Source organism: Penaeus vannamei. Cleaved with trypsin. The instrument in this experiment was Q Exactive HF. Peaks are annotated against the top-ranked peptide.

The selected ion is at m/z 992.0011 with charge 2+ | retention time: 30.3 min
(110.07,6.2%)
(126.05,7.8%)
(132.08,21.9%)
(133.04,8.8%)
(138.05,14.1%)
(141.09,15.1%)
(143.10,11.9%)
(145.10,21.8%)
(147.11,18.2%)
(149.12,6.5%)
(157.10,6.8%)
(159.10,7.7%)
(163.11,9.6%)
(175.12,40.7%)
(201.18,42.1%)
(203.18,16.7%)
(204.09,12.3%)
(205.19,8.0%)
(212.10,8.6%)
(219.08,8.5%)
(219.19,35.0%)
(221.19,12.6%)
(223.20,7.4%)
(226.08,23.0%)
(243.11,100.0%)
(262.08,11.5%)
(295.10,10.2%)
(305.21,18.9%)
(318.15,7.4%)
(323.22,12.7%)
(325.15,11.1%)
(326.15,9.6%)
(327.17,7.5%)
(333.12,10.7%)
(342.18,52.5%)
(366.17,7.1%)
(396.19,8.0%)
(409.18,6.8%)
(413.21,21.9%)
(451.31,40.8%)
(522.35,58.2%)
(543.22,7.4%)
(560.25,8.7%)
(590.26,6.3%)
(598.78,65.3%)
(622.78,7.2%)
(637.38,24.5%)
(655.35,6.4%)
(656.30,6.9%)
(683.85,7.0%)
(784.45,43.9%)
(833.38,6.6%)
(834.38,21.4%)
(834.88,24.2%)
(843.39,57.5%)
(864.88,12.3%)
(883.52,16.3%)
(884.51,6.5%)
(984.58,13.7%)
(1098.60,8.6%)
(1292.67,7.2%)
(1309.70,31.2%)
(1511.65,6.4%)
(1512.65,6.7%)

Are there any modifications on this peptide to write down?
Yes, modified as follows: oxidation on M5 and an iTRAQ 8-plex tag on K15.

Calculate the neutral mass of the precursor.
1981.988 Da, calculated as (m/z − 1.00728) × 2.

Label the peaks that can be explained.
451.31 is y1 | 522.35 is y2 | 637.38 is y3 | 784.45 is y4 | 883.52 is y5 | 984.58 is y6 | 1098.60 is y7 | 1309.70 is y9 | 655.35 is y9 2+ | 243.11 is b2 | 342.18 is b3 | 413.21 is b4 | 560.25 is b5 | 1292.67 is y9-NH3 | 226.08 is b2-NH3 | 325.15 is b3-NH3 | 396.19 is b4-NH3 | 543.22 is b5-NH3 | 212.10 is internal-NP | 219.08 is internal-AM(ox) | 262.08 is internal-M(ox)N | 318.15 is internal-VAM(ox) | 326.15 is internal-NPN | 333.12 is internal-AM(ox)N

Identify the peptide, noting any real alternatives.
NQVAM(ox)NPNNTVFDAK(itraq8) - near certain, 99%

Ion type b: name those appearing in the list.
b2, b3, b4 and b5.